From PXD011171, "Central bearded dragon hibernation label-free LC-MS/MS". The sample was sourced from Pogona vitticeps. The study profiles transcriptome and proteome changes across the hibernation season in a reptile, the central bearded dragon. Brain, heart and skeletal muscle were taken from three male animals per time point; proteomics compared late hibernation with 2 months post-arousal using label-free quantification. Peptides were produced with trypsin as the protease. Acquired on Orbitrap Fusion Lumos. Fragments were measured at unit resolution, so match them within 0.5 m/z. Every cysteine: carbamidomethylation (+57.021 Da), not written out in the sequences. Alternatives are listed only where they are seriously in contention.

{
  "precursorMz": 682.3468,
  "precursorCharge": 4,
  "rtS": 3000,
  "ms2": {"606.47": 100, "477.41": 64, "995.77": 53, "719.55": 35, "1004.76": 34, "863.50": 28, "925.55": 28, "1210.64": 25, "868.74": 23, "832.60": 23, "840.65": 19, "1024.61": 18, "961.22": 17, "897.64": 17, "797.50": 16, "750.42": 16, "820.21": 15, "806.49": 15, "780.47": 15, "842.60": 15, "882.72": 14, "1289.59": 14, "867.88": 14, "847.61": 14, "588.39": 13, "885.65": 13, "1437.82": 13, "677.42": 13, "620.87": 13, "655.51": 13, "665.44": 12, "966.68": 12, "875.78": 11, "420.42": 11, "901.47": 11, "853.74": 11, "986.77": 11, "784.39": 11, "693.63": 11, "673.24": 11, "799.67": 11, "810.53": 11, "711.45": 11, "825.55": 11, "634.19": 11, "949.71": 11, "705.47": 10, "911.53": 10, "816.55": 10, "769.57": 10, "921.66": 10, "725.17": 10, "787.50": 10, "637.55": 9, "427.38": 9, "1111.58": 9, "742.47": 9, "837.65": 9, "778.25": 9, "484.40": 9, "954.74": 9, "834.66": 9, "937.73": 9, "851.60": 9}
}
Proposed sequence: AKLEGPEAEVSVKVPEAEGSIEGGGMR [50%] or AKIEGPEAEVSVKVPEAEGSIEGGGMR [50%]
The I/L forms fit the peaks equally well.
Observed mass: 2725.358 Da
Ions assigned (top candidate): 606.47 y6, 477.41 y5, 995.77 b20-18(2+), 719.55 y7 or b14(2+), 1004.76 b20(2+), 863.50 y9, 925.55 b9, 1210.64 b12, 832.60 b16(2+), 1024.61 b10, 961.22 b19(2+), 806.49 y8, 1289.59 y13, 588.39 y6-18, 1437.82 b14, 420.42 y4, 901.47 y18(2+), 1111.58 b11